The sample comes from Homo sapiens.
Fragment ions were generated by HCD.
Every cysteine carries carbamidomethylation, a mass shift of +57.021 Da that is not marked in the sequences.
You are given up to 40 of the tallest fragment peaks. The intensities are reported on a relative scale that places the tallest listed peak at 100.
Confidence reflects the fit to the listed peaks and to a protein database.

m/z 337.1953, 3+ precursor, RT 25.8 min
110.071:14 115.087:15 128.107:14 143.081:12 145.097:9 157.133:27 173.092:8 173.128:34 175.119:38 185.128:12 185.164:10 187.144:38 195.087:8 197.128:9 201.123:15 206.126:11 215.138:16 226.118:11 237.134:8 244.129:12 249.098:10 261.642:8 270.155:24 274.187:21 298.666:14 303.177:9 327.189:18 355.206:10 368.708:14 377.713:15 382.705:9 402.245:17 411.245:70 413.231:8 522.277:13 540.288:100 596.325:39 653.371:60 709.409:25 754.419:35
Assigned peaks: y_1+ (175.12); y_2+ (274.19); y_3+ (411.25); y_3++ (206.13); y_4+ (540.29); y_5+ (653.37); y_5++ (327.19); y_6+ (754.42); y_6++ (377.71); y_7++ (413.23); b_2+ (185.13); y_4-H2O+ (522.28); y_4-H2O++ (261.64); a_2+ (157.13); internal AA-CO (115.09); internal AA (143.08); internal AT-CO (145.10); internal AT (173.09); internal TL-CO (187.14); internal TL-H2O (197.13); internal TL (215.14); internal AAT-H2O (226.12); internal HV (237.13); internal AAT (244.13); imm H (110.07)
Candidate: IAATLEHVR
Posterior probability: 0.90
Close rivals: nothing close
Modified residues: none
Calculated mass: 1008.5716 Da
Explained intensity: 70%
Organism: Homo sapiens
Measured neutral mass: 1008.564 Da